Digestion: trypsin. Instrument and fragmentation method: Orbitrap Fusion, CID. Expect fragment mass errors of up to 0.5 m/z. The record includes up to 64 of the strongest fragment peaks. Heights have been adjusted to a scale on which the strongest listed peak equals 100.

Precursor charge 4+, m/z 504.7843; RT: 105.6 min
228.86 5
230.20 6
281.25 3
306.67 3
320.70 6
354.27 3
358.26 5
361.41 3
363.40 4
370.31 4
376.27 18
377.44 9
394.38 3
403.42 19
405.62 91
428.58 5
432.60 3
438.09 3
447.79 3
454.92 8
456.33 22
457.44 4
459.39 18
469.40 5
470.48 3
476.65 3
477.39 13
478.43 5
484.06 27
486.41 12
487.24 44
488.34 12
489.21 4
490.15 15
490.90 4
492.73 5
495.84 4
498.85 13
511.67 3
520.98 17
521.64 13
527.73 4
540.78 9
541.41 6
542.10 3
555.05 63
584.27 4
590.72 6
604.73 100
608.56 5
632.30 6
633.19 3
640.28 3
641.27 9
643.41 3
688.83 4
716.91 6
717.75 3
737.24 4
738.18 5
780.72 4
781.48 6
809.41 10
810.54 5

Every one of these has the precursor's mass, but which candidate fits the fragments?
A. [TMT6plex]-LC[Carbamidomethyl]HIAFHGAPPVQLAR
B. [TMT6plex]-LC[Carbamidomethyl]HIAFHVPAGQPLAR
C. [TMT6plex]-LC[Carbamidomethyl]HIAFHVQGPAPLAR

Option B: [TMT6plex]-LC[Carbamidomethyl]HIAFHVPAGQPLAR. Series b and y, matched ions: 14 for A, 23 for B and 20 for C.

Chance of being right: 0.99
Peak annotations: 403.42 -> b8^3 | 405.62 -> y8^2 | 456.33 -> y4 | 457.44 -> y4 13C | 459.39 -> b10^3 | 486.41 -> b6^2 | 520.98 -> b12^3 | 555.05 -> b7^2 | 584.27 -> y5 | 604.73 -> b8^2 | 640.28 -> b3 | 641.27 -> y6 | 809.41 -> y8 | 810.54 -> y8 13C